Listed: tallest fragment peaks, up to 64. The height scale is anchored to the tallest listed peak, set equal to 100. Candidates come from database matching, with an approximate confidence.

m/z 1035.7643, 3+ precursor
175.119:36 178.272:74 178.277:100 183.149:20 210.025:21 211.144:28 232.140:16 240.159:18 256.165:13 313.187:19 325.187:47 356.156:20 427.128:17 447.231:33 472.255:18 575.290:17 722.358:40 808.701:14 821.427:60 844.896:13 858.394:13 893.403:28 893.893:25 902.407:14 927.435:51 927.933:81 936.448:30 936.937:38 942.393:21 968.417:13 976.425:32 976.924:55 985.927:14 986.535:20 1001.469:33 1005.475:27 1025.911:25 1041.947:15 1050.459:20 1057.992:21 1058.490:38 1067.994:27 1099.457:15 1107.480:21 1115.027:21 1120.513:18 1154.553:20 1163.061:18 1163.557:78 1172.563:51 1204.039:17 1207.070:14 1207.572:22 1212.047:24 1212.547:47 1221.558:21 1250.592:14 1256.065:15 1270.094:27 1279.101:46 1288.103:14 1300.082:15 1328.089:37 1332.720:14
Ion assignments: y1 175.119, y2 232.140, b3 256.165, b4 313.187, internal PLN 325.187, y4 447.231, internal PLNF 472.255, y5 575.290, y6 722.358, y7 821.427, y8 936.448, y9-98 1005.475, y17-17^2 1025.911
Proposed sequence: AAIGSS[Phospho]PLNFPS[Phospho]SSQRQNS[Phospho]DVFQSQGR, probability 25%; AAIGS[Phospho]S[Phospho]PLNFPSSSQRQNS[Phospho]DVFQSQGR, probability 15%; AAIGSS[Phospho]PLNFPSS[Phospho]SQRQNS[Phospho]DVFQSQGR, probability 5%; AAIGSS[Phospho]PLNFPSSS[Phospho]QRQNS[Phospho]DVFQSQGR, probability 5%
Localization is not certain.
Precursor neutral mass: 3104.271 Da

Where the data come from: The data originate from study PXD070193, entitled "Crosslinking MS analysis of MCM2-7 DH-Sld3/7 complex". Species: Saccharomyces cerevisiae. Conditions of this sample: run type: fraction series; material: purified MCM2-7 double hexamer-Sld3/Sld7 protein complex; treatment: BS3 crosslinking; dose: 5 mM BS3; extract: tryptic peptides, size exclusion enriched crosslinked peptides; fraction: SEC fraction 9. Protease used: trypsin. Measured on Orbitrap Fusion Lumos.